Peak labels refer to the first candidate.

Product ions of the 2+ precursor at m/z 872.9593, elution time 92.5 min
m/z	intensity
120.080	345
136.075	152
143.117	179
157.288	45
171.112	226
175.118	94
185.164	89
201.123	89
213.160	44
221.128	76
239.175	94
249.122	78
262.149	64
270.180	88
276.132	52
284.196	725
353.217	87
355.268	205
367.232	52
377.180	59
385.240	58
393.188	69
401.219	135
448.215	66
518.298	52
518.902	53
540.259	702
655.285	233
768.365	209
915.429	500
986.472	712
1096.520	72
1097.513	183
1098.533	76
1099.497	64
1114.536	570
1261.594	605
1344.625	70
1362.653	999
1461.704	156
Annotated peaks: 175.118 -> y1 +R, 262.149 -> y2 +S, 393.188 -> y3 +M, 540.259 -> y4 +F, 655.285 -> y5 +D, 768.365 -> y6 +I, 915.429 -> y7 +F, 986.472 -> y8 +A, 1114.536 -> y9 +Q, 1261.594 -> y10 +F, 1362.653 -> y11 +T, 1461.704 -> y12 +V, 171.112 -> b2 +LG, 284.196 -> b3 +L, 1096.520 -> y9-H2O, 1097.513 -> y9-NH3, 1344.625 -> y11-H2O, 143.117 -> a2, 185.164 -> int. LV-CO, 201.123 -> int. VT, 213.160 -> int. LV, 221.128 -> int. TF-CO, 249.122 -> int. TF, 270.180 -> int. GLV, 276.132 -> int. FQ, 377.180 -> int. TFQ, 448.215 -> int. TFQA, 120.080 -> immonium F
Top candidate: LGLVTFQAFIDFMSR (confidence 0.99)
Molecular formula: C82H125N19O21S; Explained intensity: 87%; Cleavages seen: 13 of 14; Neutral mass: 1743.904 Da

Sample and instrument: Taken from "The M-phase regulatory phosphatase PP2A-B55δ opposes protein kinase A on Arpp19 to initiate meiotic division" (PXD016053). Source species: Xenopus laevis. Digestion: trypsin. What were the spectra measured on? Q Exactive Plus.